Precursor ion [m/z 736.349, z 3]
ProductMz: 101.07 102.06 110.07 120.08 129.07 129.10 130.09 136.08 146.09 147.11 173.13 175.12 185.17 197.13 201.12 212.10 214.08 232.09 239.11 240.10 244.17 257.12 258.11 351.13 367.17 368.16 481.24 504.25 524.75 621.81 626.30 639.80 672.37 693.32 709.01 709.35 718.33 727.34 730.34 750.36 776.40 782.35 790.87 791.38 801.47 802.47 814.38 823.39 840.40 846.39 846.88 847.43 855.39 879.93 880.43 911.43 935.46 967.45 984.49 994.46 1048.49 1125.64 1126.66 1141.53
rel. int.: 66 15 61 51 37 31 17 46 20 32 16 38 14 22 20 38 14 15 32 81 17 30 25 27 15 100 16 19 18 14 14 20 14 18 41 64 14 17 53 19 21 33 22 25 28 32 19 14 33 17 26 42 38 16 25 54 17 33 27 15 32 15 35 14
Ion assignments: 175.12 -> y1+; 693.32 -> y5+; 840.40 -> y6+; 911.43 -> y7+; 1048.49 -> y8+; 524.75 -> y8++; 790.87 -> y12++; 855.39 -> y13++; 257.12 -> b2+; 776.40 -> y6-CH4SO+; 984.49 -> y8-CH4SO+; 782.35 -> y12-NH3++; 823.39 -> y13-CH4SO++; 967.45 -> y15-NH3++; 239.11 -> b2-H2O+; 240.10 -> b2-NH3+; 367.17 -> b3-H2O+; 368.16 -> b3-NH3+; 481.24 -> b4-NH3+; 994.46 -> b8-H2O+; 1141.53 -> b9-H2O+; 639.80 -> b10-H2O++; 101.07 -> a1+; 730.34 -> precursor-H2O+++; 258.11 -> internal-EQ; 102.06 -> Imm-E; 110.07 -> Imm-H; 120.08 -> Imm-F; 791.38 -> y12++ isotope
Top hit: QQQLEQEQFHAFEEM[+15.9949]IR
Reliability: 99%
Calculated mass: 2206.0113 Da; Matched intensity: 54%; Bonds covered: 8 of 16; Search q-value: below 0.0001; Taxon: Homo sapiens; Measured neutral mass: 2206.025 Da; Order taken from the database: Q3-L4, Q6-F9, E13-I16

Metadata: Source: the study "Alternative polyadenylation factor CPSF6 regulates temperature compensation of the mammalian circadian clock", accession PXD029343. The sample material stems from Homo sapiens. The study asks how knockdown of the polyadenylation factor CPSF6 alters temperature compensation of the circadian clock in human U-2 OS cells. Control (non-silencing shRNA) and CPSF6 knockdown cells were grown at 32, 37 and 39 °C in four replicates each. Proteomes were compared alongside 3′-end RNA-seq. Sample details: strain: U-2 OS; material: cells. Digestion: trypsin. Recorded with HCD fragmentation (instrument: Q Exactive HF).